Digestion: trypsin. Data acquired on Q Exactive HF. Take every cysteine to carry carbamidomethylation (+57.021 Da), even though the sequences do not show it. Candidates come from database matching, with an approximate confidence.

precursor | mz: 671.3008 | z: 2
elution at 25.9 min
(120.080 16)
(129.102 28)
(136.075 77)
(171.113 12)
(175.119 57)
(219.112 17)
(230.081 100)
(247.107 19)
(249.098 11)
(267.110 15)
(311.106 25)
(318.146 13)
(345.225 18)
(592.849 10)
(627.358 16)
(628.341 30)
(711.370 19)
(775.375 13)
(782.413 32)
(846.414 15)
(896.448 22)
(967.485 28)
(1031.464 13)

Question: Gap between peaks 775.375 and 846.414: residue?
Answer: Difference 71.039, in line with alanine (A) (residue mass 71.037).

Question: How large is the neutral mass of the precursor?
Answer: 1340.587 Da, obtained as 2 × (m/z − 1.00728).

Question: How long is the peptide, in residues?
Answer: It contains 12 residues.

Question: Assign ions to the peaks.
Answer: 136.075 -> Imm-Y, 175.119 -> y1+, 247.107 -> b2-CH4SO+, 311.106 -> b2+, 318.146 -> b3-CH4SO+, 345.225 -> y3+, 628.341 -> y6+, 775.375 -> y7+, 782.413 -> y8-CH4SO+, 846.414 -> y8+

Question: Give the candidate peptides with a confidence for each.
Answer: YM[+15.9949]ANAM[+15.9949]GPEGIR
Probability: 0.99